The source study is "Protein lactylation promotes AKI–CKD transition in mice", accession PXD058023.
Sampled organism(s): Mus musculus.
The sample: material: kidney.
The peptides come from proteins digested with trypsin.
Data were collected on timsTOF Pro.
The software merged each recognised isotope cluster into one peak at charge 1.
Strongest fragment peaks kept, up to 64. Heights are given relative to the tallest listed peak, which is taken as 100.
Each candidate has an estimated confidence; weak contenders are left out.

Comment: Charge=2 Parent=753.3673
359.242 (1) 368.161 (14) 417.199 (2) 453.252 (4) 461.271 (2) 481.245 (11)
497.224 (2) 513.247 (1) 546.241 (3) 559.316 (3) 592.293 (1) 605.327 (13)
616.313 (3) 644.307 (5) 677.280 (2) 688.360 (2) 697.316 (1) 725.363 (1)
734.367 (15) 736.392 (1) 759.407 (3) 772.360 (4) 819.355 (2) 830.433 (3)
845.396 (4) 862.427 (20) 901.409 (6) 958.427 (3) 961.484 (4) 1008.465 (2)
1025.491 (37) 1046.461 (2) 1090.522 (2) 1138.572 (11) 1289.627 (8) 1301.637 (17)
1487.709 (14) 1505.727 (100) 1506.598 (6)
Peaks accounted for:
mz,ion
368.161,b3
453.252,a4
461.271,y3
481.245,b4
513.247,y8^2
605.327,y5
616.313,a5
644.307,b5
734.367,y6
772.360,b6
845.396,y7-NH3
862.427,y7
901.409,b7
958.427,b8
1008.465,y8-NH3
1025.491,y8
1138.572,y9
1301.637,y10
1505.727,precursor
Best candidate: GFYIYQEGSK(+72.02)NK [90%]
Chemical formula: C69H100N16O22 | Share of listed intensity explained: 81% | Backbone bonds with an ion: 8 of 11 | Protein match: Trifunctional enzyme subunit alpha, mitochondrial (Hadha, Q8BMS1) | Location: 635-646 | Organism: Mus musculus